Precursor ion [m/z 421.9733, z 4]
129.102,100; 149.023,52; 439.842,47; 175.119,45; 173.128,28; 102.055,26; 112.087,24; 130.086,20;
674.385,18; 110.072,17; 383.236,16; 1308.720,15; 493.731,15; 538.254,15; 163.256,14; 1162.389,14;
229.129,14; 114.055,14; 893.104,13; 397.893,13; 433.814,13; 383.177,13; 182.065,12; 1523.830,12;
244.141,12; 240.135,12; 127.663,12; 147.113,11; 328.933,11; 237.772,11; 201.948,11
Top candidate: none found
Observed mass: 1683.864 Da

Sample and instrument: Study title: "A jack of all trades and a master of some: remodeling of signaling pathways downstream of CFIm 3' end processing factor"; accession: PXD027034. This sample is of Homo sapiens origin. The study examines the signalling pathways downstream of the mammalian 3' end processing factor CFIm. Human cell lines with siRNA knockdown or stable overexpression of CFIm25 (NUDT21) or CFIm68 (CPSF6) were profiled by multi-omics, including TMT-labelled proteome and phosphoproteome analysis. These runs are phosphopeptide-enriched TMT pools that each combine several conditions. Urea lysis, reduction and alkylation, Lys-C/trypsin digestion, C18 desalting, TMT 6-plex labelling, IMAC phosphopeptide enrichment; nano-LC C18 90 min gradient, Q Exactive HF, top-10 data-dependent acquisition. The measurements were made on Q Exactive HF.